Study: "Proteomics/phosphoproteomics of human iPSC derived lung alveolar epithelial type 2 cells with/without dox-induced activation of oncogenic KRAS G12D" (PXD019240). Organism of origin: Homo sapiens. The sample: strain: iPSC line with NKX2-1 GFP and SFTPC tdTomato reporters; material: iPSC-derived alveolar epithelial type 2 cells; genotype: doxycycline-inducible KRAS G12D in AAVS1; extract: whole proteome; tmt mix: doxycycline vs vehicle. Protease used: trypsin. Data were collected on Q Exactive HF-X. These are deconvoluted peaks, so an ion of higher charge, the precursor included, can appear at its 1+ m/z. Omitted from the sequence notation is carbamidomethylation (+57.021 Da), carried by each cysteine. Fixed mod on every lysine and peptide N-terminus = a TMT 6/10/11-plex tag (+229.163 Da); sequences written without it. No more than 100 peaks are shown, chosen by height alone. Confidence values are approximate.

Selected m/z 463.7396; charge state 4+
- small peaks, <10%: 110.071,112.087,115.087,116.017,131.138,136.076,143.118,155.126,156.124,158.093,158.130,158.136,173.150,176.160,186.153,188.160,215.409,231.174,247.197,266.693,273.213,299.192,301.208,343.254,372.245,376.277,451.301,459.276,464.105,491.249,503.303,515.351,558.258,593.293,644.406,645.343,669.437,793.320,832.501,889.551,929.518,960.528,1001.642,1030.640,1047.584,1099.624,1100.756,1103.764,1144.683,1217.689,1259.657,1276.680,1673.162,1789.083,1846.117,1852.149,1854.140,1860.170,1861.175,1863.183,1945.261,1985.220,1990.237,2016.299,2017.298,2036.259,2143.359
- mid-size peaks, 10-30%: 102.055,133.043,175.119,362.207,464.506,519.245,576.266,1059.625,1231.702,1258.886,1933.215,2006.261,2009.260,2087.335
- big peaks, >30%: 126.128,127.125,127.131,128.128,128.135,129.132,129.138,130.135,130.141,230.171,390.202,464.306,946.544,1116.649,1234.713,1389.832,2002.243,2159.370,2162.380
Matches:
#1 CEGCGLNYHKR: 99%
Mods: only the fixed ones
Chemical formula: C72[13C]8H128N22[15N]2O22S2
Intensity explained: 60%
Bond coverage: 10 of 10
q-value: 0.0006
Stretches of unproven order: none
Peaks accounted for: reporter 127.131, reporter 129.132, reporter 127.125, reporter 126.128, reporter 128.128, reporter 130.141, cleaved tag 230.171, reporter 130.135, reporter 129.138, y7 1116.649, reporter 128.135, b1 390.202, y5 946.544, y1 175.119, b2 519.245, b3 576.266, E immonium 102.055, y6 1059.625, C(cam) immonium 133.043, a1 362.207, H immonium 110.071, y4 832.501, a2 491.249, y5-17 929.518, cleaved tag 13C 231.174, y8 1276.680, b5 793.320, y7-17 1099.624, y1-17 158.093, reporter 131.138, y8-17 1259.657, R-17 immonium 112.087, y2-17 515.351, b3-18 558.258, Y immonium 136.076, y2^2+ 266.693, y3 669.437